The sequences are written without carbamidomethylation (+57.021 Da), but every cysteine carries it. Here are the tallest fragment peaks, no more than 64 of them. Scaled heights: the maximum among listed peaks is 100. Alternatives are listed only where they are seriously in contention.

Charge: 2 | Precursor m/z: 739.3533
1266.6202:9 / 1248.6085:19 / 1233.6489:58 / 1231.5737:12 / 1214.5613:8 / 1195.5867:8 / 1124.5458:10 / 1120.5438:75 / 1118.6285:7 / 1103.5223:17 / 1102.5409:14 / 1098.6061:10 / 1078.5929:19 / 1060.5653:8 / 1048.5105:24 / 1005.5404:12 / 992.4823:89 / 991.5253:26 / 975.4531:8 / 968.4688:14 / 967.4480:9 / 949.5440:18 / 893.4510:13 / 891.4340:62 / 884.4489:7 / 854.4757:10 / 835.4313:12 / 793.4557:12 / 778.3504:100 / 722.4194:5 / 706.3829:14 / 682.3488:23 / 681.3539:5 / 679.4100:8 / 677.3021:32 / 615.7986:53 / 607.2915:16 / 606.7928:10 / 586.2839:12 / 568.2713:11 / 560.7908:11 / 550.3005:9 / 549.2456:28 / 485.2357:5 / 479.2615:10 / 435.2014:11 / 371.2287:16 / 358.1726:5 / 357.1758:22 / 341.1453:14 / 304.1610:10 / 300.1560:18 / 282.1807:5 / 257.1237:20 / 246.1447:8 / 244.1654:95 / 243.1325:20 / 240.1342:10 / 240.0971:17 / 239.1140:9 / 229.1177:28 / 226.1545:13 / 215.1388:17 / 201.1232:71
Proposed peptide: DIQQTLTQNMER selected as M+1
Reliability: highly likely, 90%
Mods: none; Elemental formula: C59H101N19O23S; Organism: Homo sapiens
Peak assignments:
201.1232: a2
215.1388: internal TL
229.1177: b2
257.1237: internal QQ
304.1610: y2
357.1758: b3
358.1726: internal QQT
435.2014: y3
485.2357: b4
549.2456: y4
568.2713: b5-H2O
586.2839: b5
615.7986: y10-H2O 2+
677.3021: y5
778.3504: y6
891.4340: y7
975.4531: y8-NH3
992.4823: y8
1102.5409: y9-H2O
1103.5223: y9-NH3
1120.5438: y9
1231.5737: y10-NH3
1248.6085: y10

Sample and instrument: The sample derives from Homo sapiens. Human cell lysate tryptic digest; online SCX (homemade column, salt steps 5–500 mM plus flow-through) to trap to 50 cm EASY-Spray C18 RP UHPLC, or 1D RP gradients 45–600 min; Q Exactive DDA. Experimental condition: material: cell lysate tryptic digest; method: 1D RP UHPLC-MS/MS, 240 min gradient. The protein sample was treated with trypsin for digestion. The data were collected using HCD fragmentation.